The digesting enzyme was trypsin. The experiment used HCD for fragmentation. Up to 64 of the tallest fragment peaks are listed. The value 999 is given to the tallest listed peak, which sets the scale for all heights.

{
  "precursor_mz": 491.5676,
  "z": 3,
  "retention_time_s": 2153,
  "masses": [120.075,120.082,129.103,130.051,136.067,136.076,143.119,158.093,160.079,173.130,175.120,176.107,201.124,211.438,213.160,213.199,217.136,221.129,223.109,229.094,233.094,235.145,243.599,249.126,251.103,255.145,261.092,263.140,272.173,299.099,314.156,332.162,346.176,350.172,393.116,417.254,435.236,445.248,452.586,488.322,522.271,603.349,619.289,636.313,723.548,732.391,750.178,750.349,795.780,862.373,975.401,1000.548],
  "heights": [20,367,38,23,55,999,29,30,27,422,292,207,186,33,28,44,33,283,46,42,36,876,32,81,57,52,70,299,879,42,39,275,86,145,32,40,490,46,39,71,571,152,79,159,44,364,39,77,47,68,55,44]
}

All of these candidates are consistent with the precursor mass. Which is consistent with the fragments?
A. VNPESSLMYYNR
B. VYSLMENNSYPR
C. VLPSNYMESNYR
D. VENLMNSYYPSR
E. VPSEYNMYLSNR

Choice B, VYSLMENNSYPR.

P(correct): 99%
Peak labels:
Imm-Y	136.076
y1-NH3	158.093
int. SL-CO	173.130
y1	175.120
int. SL	201.124
int. YS-CO	223.109
int. NN	229.094
int. ME-CO	233.094
a2	235.145
int. YS	251.103
y2-NH3	255.145
int. ME	261.092
b2	263.140
y2	272.173
b3-H2O	332.162
b3	350.172
y3	435.236
b4-H2O	445.248
y4	522.271
y5-NH3	619.289
y5	636.313
y6	750.349
y7-NH3	862.373